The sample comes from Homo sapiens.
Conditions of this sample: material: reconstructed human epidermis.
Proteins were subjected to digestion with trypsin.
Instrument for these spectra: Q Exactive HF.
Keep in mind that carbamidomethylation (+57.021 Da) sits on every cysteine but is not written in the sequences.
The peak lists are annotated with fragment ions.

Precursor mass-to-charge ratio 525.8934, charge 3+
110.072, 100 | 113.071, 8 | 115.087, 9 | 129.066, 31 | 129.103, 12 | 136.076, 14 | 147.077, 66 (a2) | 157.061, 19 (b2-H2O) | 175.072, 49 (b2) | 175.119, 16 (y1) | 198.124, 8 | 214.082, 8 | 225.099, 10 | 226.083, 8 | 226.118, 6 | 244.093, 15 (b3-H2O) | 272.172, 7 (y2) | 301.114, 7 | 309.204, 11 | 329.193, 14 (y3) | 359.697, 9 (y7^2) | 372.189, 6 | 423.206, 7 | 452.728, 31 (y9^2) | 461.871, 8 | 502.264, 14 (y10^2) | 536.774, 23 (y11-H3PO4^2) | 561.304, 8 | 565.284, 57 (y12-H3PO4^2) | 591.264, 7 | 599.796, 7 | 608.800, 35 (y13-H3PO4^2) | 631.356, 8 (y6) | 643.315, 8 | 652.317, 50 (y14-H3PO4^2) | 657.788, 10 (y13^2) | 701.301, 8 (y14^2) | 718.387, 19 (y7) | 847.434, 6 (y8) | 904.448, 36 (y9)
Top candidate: SSSSGS[+79.9663]VGESSSKGPR - 99%
PTMs: phosphorylation on S6
Formula: C57H99N20O30P
Calculated mass: 1574.6574 Da
Precursor mass error: +0.6 ppm
Matched intensity: 64%
Protein: Keratin, type I cytoskeletal 10 (KRT10, P13645)
Residues: 568-583
Organism: Homo sapiens
Observed mass: 1574.658 Da